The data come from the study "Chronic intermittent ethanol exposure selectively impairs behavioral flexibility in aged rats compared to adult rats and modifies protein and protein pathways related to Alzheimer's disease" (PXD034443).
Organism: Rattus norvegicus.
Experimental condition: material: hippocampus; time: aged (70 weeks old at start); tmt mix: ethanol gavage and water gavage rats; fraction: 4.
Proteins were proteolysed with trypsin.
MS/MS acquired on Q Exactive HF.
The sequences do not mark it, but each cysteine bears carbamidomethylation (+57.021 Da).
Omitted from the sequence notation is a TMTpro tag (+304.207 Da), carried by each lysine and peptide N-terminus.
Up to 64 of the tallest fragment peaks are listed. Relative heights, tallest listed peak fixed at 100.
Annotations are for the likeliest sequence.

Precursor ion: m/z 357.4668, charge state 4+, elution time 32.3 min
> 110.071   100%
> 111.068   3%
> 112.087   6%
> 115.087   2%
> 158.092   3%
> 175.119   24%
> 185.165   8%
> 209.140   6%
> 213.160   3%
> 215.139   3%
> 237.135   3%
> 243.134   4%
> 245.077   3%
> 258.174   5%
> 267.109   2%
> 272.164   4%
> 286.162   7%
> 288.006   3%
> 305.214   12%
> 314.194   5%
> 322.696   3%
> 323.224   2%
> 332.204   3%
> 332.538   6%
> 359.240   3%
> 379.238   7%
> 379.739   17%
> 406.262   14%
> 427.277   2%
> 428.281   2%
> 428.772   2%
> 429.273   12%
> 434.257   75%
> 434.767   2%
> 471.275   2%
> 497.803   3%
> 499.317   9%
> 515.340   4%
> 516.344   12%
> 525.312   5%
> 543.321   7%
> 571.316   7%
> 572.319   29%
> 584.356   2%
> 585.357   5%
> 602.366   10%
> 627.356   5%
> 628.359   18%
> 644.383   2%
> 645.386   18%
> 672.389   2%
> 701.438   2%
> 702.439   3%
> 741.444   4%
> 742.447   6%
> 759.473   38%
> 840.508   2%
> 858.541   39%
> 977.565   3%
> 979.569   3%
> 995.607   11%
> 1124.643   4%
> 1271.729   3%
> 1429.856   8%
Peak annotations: 175.12 = y1, 515.34 = y4, 258.17 = y4(2+), 644.38 = y5, 322.70 = y5(2+), 379.24 = y6(2+), 428.77 = y7(2+), 434.26 = b1, 571.32 = b2, 286.16 = b2(2+), 158.09 = y1-NH3, 314.19 = y2-NH3, 427.28 = y3-NH3, 627.36 = y5-NH3, 406.26 = a1, 543.32 = a2, 185.17 = int. VI-CO, 209.14 = int. HV-CO, 213.16 = int. VI, 215.14 = int. IE-CO, 237.14 = int. HV, 243.13 = int. IE, 110.07 = imm(H), 112.09 = imm(R-NH3), 305.21 = cleaved tag
Best hit: EHVIEALRR
ID confidence: almost certain, 99%
Modified residues: only the fixed ones
Matched intensity: 51%
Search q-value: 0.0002
Measured neutral mass: 1425.838 Da
Order not shown by the fragments: A6-R8